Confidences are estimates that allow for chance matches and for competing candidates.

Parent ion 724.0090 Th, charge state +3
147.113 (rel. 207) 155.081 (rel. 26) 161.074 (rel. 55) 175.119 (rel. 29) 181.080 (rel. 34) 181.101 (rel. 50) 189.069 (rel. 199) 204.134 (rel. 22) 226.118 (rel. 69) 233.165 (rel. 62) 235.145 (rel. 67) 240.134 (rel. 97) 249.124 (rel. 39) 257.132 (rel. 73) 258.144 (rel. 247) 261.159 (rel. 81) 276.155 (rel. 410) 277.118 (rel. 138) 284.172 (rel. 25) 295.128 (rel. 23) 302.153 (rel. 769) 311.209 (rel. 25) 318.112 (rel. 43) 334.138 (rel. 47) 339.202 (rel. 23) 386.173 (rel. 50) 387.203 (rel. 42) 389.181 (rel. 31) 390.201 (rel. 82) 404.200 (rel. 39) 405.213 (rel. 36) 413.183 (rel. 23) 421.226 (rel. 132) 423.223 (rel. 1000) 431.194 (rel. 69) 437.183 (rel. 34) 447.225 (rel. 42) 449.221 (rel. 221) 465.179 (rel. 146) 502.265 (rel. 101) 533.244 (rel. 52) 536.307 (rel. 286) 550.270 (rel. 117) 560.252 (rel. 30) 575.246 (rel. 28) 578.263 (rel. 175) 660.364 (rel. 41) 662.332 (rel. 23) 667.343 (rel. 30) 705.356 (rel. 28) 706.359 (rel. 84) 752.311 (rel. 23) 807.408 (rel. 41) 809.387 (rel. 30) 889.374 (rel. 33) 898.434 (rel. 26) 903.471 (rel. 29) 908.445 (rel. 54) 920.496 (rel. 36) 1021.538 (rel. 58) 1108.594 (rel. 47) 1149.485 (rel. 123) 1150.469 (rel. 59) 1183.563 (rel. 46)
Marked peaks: y1 at 147.113, y2-H2O at 258.144, y2 at 276.155, b8-H2O^2+ at 502.265, y8^2+ at 575.246, b5-H2O at 662.332, y5 at 752.311, b6 at 809.387, y6 at 889.374, b7 at 908.445, b8 at 1021.538, y8 at 1149.485
Candidate sequences:
  KFFQEEVIPYHEEW(diox)EK	tentative, 40%
Measured neutral mass: 2169.005 Da

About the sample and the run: The sample comes from Rattus norvegicus. The sample: strain: Sprague-Dawley; material: liver; treatment: none (standard diet alone); dose: 0 mg/kg body weight; medium: standard diet; time: 12 weeks. Digestion of the proteins employed trypsin. Acquisition: HCD on Q Exactive.